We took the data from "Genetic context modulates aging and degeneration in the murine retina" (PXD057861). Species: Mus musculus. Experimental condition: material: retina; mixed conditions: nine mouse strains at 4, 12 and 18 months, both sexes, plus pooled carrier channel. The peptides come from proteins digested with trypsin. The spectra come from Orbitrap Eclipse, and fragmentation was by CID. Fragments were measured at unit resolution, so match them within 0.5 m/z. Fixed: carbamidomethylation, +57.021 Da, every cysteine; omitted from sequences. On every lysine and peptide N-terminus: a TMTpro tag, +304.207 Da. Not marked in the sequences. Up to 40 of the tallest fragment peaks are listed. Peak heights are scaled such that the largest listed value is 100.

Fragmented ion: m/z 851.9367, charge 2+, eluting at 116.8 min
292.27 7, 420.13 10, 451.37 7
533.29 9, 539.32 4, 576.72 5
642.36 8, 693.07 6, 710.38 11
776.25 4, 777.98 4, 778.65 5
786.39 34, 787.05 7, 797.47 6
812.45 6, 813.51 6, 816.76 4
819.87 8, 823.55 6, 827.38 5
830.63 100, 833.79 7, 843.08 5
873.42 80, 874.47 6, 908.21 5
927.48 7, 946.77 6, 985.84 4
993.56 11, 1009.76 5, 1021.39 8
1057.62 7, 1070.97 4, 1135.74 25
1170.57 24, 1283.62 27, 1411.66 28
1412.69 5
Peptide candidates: {"SSGSSYPSLLQCL": "99%"}
PTMs: only the fixed ones; Theoretical neutral mass: 1701.8568 Da; Error: +1.2 ppm; Share of listed intensity explained: 65%; Backbone bonds with an ion: 6 of 12; Protein match: Trypsin (P00761); Protein's organism: Sus scrofa; Cleavage: one end was not made by the enzyme; Stretches of unproven order: S1-S5, P7-S8, C12-L13
Fragment annotation: 292.27 -> y_2+, 420.13 -> y_3+, 451.37 -> a_2+, 533.29 -> y_4+, 710.38 -> b_5+, 812.45 -> y_7-H2O+, 830.63 -> y_7+, 843.08 -> precursor-H2O++, 873.42 -> b_6+, 874.47 -> b_6+ 13C, 993.56 -> y_8+, 1057.62 -> b_8+, 1170.57 -> b_9+, 1283.62 -> b_10+, 1411.66 -> b_11+, 1412.69 -> b_11+ 13C